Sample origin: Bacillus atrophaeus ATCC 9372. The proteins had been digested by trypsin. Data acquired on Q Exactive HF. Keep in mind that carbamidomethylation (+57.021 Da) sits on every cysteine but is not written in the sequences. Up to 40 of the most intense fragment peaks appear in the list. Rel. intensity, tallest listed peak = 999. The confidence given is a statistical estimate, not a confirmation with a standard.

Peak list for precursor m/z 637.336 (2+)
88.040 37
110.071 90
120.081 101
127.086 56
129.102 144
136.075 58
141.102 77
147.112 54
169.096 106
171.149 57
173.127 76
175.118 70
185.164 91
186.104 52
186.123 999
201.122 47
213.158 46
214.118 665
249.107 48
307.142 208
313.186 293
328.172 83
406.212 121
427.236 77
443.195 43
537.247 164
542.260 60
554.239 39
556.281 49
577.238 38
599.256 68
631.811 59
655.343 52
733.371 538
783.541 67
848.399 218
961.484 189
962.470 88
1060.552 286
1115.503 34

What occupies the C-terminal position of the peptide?
K (lysine).

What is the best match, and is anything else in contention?
  NVVIDPVMVCK [99%]

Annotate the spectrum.
186.123	a2+
214.118	b2+
733.371	y6+
313.186	b3+
1060.552	y9+
848.399	y7+
307.142	y2+
961.484	y8+
537.247	y4+
129.102	y1-H2O+
406.212	y3+
185.164	int(VI-CO)
427.236	int(PVMV)
147.112	y1+
213.158	int(VI)
443.195	int(DPVM)
88.040	immonium D

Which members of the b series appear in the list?
b2 and b3.